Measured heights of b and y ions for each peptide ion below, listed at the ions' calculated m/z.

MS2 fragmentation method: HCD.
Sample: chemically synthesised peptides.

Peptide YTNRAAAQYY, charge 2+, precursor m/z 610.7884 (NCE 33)
182.081 31 y(1)
265.118 3 b(2)
339.172 2 b(6)^2
345.145 28 y(2)
374.690 4 b(7)^2
438.720 5 b(8)^2
535.262 7 b(4)
606.299 6 b(5)
677.337 20 b(6)
748.374 38 b(7)
876.432 100 b(8)
956.458 7 y(8)
1039.496 16 b(9)

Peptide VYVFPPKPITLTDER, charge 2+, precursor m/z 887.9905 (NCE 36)
175.119 40 y(1)
263.139 100 b(2)
304.162 58 y(2)
362.207 24 b(3)
633.856 40 y(11)^2
944.505 74 y(8)
1169.652 29 y(10)
1266.705 81 y(11)
1413.774 12 y(12)

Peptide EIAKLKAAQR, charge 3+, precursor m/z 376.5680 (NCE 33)
175.119 100 y(1)
287.177 7 y(5)^2
303.178 14 y(2)
343.719 8 y(6)^2
374.215 47 y(3)
407.767 18 y(7)^2
443.285 17 y(8)^2
445.252 82 y(4)
573.347 43 y(5)
686.431 43 y(6)

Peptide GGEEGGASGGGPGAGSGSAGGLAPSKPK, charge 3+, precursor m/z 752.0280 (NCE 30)
115.050 20 b(2)
147.113 7 y(1)
244.093 45 b(3)
244.166 30 y(2)
314.195 7 y(6)^2
372.261 4 y(3)
373.135 20 b(4)
427.758 6 y(9)^2
430.157 3 b(5)
463.277 4 y(10)^2
487.178 6 b(6)
506.793 5 y(11)^2
535.304 5 y(12)^2
556.345 81 y(5)
558.215 17 b(7)
607.330 11 y(14)^2
627.382 30 y(6)
642.849 5 y(15)^2
645.247 9 b(8)
719.886 48 y(17)^2
748.397 33 y(18)^2
776.908 25 y(19)^2
797.488 11 y(8)
805.418 75 y(20)^2
816.312 4 b(11)
848.934 100 y(21)^2
854.509 43 y(9)
884.453 34 y(22)^2
912.964 42 y(23)^2
925.547 16 y(10)
941.474 97 y(24)^2
1005.996 21 y(25)^2
1012.579 10 y(11)
1054.486 6 b(27)^2
1069.600 14 y(12)
1156.632 12 y(13)
1213.654 29 y(14)
1438.765 6 y(17)

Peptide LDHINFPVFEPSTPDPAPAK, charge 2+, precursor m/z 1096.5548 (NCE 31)
147.113 7 y(1)
218.150 6 y(2)
229.118 1 b(2)
315.203 64 y(3)
366.177 100 b(3)
386.240 5 y(4)
479.261 29 b(4)
483.293 92 y(5)
593.304 39 b(5)
598.320 1 y(6)
678.346 1 y(13)^2
695.372 37 y(7)
740.373 65 b(6)
796.420 5 y(8)
800.406 1 y(15)^2
837.425 3 b(7)
883.452 2 y(9)
936.494 8 b(8)
980.505 48 y(10)
982.499 6 y(18)^2
1083.562 6 b(9)
1109.547 9 y(11)
1212.605 14 b(10)
1256.616 11 y(12)
1355.684 4 y(13)
1452.737 59 y(14)
1599.805 9 y(15)
1709.817 6 b(15)
1713.848 13 y(16)
1826.932 2 y(17)
1877.907 1 b(17)

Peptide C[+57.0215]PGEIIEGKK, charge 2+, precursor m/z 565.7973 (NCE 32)
147.113 67 y(1)
258.091 12 b(2)
275.208 12 y(2)
315.112 14 b(3)
332.229 32 y(3)
437.256 10 y(8)^2
444.155 23 b(4)
461.272 27 y(4)
485.782 100 y(9)^2
574.356 42 y(5)
670.323 10 b(6)
687.440 45 y(6)
799.365 8 b(7)
816.483 17 y(7)
873.504 81 y(8)
970.557 42 y(9)
984.482 11 b(9)

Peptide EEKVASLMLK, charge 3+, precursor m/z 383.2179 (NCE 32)
147.113 100 y(1)
196.122 2 y(3)^2
252.664 1 y(4)^2
260.197 78 y(2)
391.237 69 y(3)
486.256 4 b(4)
504.321 22 y(4)
557.293 1 b(5)
591.353 26 y(5)
644.325 2 b(6)
662.391 9 y(6)
761.459 2 y(7)

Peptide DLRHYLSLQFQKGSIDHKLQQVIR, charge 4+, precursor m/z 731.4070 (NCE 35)
175.119 75 y(1)
229.118 7 b(2)
229.119 7 b(5)^3
261.643 5 b(4)^2
288.203 18 y(2)
343.174 29 b(5)^2
385.219 21 b(3)
387.271 11 y(3)
399.716 32 b(6)^2
442.787 33 y(7)^2
443.233 69 b(7)^2
499.775 18 b(8)^2
507.967 4 y(13)^3
511.317 84 y(8)^2
515.330 28 y(4)
522.278 34 b(4)
563.804 48 b(9)^2
568.830 5 y(9)^2
599.676 4 y(15)^3
625.372 6 y(10)^2
637.338 12 b(10)^2
642.362 5 y(16)^3
643.389 60 y(5)
668.888 5 y(11)^2
680.057 2 y(17)^3
685.342 27 b(5)
697.399 39 y(12)^2
701.367 7 b(11)^2
723.052 13 b(18)^3
756.473 100 y(6)
760.746 4 b(19)^3
761.447 32 y(13)^2
765.415 3 b(12)^2
793.926 3 b(13)^2
798.426 17 b(6)
825.476 6 y(14)^2
837.442 3 b(14)^2
884.568 22 y(7)
885.458 13 b(7)
893.984 4 b(15)^2
899.010 22 y(15)^2
951.497 9 b(16)^2
963.039 3 y(16)^2
998.542 15 b(8)
1019.581 3 y(17)^2
1021.627 12 y(8)
1063.097 3 y(18)^2
1126.600 12 b(9)
1136.653 6 y(9)
1273.669 2 b(10)